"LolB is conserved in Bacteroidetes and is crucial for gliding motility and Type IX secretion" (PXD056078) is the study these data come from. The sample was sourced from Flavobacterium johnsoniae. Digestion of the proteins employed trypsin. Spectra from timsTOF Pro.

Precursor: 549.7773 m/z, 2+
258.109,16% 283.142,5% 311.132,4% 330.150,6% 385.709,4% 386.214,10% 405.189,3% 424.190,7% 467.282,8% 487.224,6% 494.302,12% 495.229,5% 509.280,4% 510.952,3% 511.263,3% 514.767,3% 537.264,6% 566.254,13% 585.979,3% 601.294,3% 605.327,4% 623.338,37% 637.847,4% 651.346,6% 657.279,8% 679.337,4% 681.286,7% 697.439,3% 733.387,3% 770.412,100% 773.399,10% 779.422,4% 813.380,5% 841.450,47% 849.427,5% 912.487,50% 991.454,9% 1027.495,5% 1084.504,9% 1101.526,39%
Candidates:
1. ADAAFEFISK, high
Modified residues: none
Calculated mass: 1097.5393 Da
Source protein: Xylose isomerase (xylA, A0A1J7CRB4)
Protein positions: 88-97
Taxon: Flavobacterium johnsoniae
Stretches of unproven order: A1-D2, F7-K10
Fragment annotation:
mz,ion
258.109,b3
311.132,b4-H2O
385.709,y6++
424.190,internal FEF
494.302,y4
495.229,internal AFEF
605.327,y5-H2O
623.338,y5
770.412,y6
841.450,y7
912.487,y8